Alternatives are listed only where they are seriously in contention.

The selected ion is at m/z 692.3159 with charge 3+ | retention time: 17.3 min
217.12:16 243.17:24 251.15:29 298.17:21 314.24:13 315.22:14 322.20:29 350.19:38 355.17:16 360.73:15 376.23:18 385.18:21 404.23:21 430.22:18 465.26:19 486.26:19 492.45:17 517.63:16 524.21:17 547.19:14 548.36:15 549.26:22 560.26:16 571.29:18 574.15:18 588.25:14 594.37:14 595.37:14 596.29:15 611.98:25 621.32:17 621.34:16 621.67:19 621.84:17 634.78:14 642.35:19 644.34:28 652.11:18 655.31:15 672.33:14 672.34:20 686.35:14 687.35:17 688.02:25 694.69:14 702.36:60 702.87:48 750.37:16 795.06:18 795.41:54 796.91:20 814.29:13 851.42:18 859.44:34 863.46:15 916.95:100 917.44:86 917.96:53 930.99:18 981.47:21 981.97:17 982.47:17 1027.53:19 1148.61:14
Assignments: b2 at 243.17 | b4 at 486.26 | y4 at 548.36 | y9^2 at 571.29 | y10-H2O^2 or y14^3 at 611.98 | b5-NH3 at 655.31 | b5 at 672.34 | y11^2 at 702.36 | y12^2 at 795.41 | y13^2 at 859.44 | y7 at 863.46 | y14^2 at 916.95 | y15^2 at 981.47
Call: LEDQWYVDYGEESWKK
Assignment confidence: near certain, 99%
Calculated mass: 2073.9320 Da
Error: -2.9 ppm
Cleavages seen: 8 of 15
Protein match: Leucine--tRNA ligase, cytoplasmic (CDC60, P26637)
Protein positions: 542-557
Neutral mass: 2073.926 Da
Residues whose order the peaks leave open: Y6-V7, D8-Y9, G10-E12, S13-K16

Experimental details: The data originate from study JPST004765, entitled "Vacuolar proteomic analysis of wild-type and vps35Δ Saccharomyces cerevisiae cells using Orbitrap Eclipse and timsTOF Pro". Sample species: Saccharomyces cerevisiae. Experimental condition: strain: BY4741; material: isolated vacuoles; genotype: vps35 deletion; time: stationary phase. Digestion of the proteins employed trypsin. Fragment tolerance: 0.5 m/z.